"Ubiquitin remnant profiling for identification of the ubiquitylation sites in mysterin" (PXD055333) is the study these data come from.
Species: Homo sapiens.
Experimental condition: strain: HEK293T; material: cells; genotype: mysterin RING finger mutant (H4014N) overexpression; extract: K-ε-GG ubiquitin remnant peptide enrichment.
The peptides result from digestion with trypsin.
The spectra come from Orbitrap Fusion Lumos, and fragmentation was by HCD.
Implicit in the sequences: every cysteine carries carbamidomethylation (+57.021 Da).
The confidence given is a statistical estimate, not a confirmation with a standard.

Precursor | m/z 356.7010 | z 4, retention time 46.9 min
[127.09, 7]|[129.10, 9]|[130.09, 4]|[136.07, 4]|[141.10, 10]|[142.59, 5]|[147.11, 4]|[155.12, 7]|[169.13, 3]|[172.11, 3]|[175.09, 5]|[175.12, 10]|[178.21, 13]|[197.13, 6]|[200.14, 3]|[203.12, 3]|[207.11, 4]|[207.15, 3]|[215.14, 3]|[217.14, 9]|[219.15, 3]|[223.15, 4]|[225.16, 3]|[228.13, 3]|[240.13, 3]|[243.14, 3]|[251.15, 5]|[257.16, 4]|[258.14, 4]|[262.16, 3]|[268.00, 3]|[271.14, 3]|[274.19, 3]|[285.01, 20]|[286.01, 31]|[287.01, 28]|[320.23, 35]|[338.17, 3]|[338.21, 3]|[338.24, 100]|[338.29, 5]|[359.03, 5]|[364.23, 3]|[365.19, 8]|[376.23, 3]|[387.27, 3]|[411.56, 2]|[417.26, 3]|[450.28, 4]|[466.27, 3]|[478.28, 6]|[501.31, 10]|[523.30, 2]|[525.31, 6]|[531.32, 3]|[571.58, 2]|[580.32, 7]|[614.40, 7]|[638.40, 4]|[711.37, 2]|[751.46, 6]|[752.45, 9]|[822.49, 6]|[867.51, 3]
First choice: VMEK(+114.04)AHINLVR (prob. 0.90)
Modifications: a diglycine remnant of ubiquitin on K4
Elemental formula: C61H106N20O17S
Monoisotopic mass: 1422.7766 Da
Mass error: -1.2 ppm
Share of listed intensity explained: 11%
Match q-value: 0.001
Protein match: RRP12-like protein (RRP12, Q5JTH9)
Position in protein: 393-403
Protein's organism: Homo sapiens
Observed mass: 1422.775 Da
Order not shown by the fragments: V1-K4
Labelled peaks:
175.12  y1 +R
274.19  y2 +V
387.27  y3 +L
501.31  y4 +N
614.40  y5 +I
751.46  y6 +H
376.23  y6²⁺
822.49  y7 +A
257.16  y2-NH3
203.12  a2